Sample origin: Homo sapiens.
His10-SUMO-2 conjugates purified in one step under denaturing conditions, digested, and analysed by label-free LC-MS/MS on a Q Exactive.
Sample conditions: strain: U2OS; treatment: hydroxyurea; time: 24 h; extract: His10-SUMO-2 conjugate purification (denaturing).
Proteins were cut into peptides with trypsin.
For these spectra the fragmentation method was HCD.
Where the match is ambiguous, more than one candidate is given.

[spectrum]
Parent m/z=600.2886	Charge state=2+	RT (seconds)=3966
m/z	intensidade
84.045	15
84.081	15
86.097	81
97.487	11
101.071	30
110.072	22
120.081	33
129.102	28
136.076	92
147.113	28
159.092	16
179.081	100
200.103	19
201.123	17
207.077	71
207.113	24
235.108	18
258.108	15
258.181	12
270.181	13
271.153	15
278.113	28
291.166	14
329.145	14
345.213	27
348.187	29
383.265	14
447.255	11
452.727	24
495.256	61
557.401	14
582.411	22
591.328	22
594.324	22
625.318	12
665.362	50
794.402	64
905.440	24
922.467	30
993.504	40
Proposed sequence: [Carbamyl]-YAQEAVFGSGK
Reliability: secure
Mods: carbamylation on the N-terminus
Share of listed intensity explained: 71%
Species: Homo sapiens
Measured neutral mass: 1198.563 Da
Order not shown by the fragments: S9-G10
Explained peaks: 84.045 (imm E-H2O), 84.081 (imm K-NH3), 101.071 (imm Q), 120.081 (imm F), 129.102 (y1-H2O), 136.076 (imm Y), 147.113 (y1), 179.081 (a1), 200.103 (internal-AQ), 207.077 (b1), 258.108 (internal-QE), 278.113 (b2), 291.166 (y3), 329.145 (internal-AQE), 348.187 (y4), 452.727 (y9-H2O^2), 495.256 (y5), 594.324 (y6), 665.362 (y7), 794.402 (y8), 905.440 (y9-NH3), 922.467 (y9), 993.504 (y10)